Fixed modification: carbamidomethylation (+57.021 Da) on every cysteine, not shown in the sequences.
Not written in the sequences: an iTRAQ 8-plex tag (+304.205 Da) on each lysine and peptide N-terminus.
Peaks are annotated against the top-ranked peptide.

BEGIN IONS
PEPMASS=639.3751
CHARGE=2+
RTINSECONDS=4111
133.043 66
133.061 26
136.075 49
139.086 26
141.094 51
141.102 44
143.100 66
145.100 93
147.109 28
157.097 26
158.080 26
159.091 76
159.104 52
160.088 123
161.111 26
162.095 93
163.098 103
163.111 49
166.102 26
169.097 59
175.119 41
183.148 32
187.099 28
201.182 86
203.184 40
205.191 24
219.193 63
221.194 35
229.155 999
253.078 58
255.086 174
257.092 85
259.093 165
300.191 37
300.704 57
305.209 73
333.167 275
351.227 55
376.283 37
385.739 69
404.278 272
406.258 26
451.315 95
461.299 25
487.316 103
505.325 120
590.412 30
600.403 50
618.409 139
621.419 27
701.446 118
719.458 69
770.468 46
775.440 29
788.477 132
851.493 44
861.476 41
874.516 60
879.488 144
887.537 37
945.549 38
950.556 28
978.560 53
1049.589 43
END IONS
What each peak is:
133.043	Imm-C(cam)
141.102	int AP-CO
169.097	int AP
229.155	y2
300.191	y3
376.283	a1
404.278	b1
487.316	b2-H2O
505.325	b2
590.412	a3
600.403	b3-H2O
618.409	b3
701.446	b4-H2O
719.458	b4
851.493	a5
861.476	b5-H2O
879.488	b5
950.556	a6
978.560	b6
1049.589	b7
Possible identities:
- VTLTCVAPL (0.99)
Molecular formula: C50[13C]7H100N13[15N]O16S
Calculated mass: 1276.7368 Da
Error: -0.9 ppm
Matched intensity: 47%
Measured neutral mass: 1276.736 Da
Specificity: one end was not made by the enzyme

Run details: Origin (species): Homo sapiens. Recorded for this sample: material: uterosacral ligament connective tissue. Cleaved with trypsin. MS used: Q Exactive.